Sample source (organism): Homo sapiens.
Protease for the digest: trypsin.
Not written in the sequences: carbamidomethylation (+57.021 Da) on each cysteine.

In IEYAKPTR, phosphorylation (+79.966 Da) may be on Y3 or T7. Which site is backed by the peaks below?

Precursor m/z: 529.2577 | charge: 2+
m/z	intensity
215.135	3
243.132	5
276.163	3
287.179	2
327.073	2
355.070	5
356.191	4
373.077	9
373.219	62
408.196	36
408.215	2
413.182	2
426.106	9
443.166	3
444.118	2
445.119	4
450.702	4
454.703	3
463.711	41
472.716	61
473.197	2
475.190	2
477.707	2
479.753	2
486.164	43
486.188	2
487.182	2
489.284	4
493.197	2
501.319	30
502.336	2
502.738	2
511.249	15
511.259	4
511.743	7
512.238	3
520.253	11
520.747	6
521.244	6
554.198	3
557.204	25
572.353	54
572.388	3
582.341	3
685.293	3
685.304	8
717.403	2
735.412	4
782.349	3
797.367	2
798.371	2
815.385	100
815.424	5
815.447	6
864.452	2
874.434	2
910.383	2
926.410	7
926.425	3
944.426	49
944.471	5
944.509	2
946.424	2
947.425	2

y3 at 373.219, b3 at 486.164 and y5 at 572.353: consistent with Y3, not with T7. The site is Y3: IEY(ph)AKPTR.

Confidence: very high, 99%
Ion assignments:
| m/z | ion |
|---|---|
| 215.135 | a2 |
| 243.132 | b2 |
| 276.163 | y2 |
| 355.070 | internal-EY(ph)-H2O |
| 356.191 | y3-NH3 |
| 373.077 | internal-EY(ph) |
| 373.219 | y3 |
| 408.196 | y6^2+ |
| 426.106 | internal-EY(ph)A-H2O |
| 443.166 | internal-Y(ph)AK |
| 444.118 | internal-EY(ph)A |
| 463.711 | y7-H2O^2+ |
| 472.716 | y7^2+ |
| 486.164 | b3 |
| 501.319 | y4 |
| 520.253 | prec-H2O^2+ |
| 520.747 | prec-NH3^2+ |
| 521.244 | prec-NH3^2+ 13C |
| 557.204 | b4 |
| 572.353 | y5 |
| 685.293 | b5 |
| 782.349 | b6 |
| 797.367 | y6-H2O |
| 815.385 | y6 |
| 926.410 | y7-H2O |
| 944.426 | y7 |